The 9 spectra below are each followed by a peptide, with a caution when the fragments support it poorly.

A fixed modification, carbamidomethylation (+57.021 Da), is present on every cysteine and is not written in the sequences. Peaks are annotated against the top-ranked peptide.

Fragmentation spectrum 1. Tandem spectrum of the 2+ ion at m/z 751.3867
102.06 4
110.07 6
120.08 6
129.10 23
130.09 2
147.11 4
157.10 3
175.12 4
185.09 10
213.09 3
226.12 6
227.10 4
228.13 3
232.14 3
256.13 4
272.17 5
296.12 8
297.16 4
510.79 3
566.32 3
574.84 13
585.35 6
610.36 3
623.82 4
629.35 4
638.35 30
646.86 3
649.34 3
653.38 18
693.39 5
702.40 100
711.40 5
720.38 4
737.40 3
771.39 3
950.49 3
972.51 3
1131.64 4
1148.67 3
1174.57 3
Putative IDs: unidentified

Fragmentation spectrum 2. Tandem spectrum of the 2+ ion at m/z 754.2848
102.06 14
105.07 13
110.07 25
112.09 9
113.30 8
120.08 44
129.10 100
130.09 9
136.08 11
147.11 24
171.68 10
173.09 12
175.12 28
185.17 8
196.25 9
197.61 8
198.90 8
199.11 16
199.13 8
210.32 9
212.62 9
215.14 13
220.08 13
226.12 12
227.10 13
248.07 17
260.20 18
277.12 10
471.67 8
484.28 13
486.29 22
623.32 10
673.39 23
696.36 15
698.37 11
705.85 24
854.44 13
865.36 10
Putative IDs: no confident match

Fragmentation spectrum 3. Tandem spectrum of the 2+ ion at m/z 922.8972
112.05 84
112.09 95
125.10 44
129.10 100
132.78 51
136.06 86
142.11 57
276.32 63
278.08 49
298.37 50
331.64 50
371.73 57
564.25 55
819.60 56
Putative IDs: none found

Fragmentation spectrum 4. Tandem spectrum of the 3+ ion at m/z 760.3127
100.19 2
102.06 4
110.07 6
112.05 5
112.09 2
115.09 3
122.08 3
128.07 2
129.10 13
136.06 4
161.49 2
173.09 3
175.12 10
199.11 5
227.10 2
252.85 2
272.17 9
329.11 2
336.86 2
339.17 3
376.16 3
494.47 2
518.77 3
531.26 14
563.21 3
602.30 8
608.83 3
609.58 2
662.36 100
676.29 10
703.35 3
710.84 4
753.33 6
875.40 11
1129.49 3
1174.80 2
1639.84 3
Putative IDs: unknown

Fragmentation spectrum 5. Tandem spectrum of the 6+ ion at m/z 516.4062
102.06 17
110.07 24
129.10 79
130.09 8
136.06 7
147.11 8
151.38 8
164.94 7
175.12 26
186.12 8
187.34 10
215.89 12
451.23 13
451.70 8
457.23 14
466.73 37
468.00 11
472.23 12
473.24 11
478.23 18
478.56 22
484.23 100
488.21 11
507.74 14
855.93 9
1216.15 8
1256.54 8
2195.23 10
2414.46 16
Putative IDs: unassigned

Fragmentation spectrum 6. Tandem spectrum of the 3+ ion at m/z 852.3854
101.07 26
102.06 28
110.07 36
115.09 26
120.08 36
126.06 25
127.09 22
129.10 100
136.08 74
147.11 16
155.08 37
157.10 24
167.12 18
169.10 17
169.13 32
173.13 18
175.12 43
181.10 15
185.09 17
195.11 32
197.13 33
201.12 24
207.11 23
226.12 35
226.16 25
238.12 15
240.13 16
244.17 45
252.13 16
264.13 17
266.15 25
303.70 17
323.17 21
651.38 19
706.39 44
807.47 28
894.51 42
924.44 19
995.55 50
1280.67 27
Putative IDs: no peptide assigned

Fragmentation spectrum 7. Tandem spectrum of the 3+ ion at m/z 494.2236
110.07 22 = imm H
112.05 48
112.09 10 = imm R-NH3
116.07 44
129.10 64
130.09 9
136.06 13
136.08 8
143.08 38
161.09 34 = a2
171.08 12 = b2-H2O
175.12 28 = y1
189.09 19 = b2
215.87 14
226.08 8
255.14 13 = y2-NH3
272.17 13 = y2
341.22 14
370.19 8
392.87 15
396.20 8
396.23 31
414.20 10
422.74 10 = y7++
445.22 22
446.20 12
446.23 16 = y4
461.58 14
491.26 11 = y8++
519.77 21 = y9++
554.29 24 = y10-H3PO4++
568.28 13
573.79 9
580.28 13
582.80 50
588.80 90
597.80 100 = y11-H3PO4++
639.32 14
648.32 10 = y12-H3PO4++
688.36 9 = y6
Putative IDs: {"STSS[Phospho]GHREISSPR": "90%", "STS[Phospho]SGHREISSPR": "5%"}
Same sequence; the site is what is uncertain.
Share of listed intensity explained: 38%; Taxon: Homo sapiens; Order not shown by the fragments: S1-T2, S3-S4, E8-I9

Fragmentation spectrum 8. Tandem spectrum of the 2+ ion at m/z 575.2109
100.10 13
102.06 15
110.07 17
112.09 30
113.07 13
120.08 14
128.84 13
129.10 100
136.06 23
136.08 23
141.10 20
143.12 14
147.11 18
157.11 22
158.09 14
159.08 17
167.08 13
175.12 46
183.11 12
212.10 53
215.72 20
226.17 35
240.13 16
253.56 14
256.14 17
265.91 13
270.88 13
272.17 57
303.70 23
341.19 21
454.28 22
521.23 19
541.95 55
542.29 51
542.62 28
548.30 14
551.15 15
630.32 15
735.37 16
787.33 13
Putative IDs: none found

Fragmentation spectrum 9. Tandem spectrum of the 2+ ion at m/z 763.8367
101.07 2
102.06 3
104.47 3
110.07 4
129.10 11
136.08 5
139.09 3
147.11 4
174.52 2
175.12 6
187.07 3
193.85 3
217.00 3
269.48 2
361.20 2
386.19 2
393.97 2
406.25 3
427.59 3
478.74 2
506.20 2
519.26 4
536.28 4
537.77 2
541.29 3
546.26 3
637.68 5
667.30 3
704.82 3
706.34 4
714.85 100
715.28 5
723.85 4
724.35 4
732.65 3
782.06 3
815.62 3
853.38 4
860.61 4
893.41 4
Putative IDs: no peptide assigned

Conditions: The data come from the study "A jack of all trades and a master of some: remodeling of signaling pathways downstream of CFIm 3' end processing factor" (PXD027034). Sample: Homo sapiens. Urea lysis, reduction and alkylation, Lys-C/trypsin digestion, C18 desalting, TMT 6-plex labelling, IMAC phosphopeptide enrichment; nano-LC C18 90 min gradient, Q Exactive HF, top-10 data-dependent acquisition. MS used: Q Exactive HF.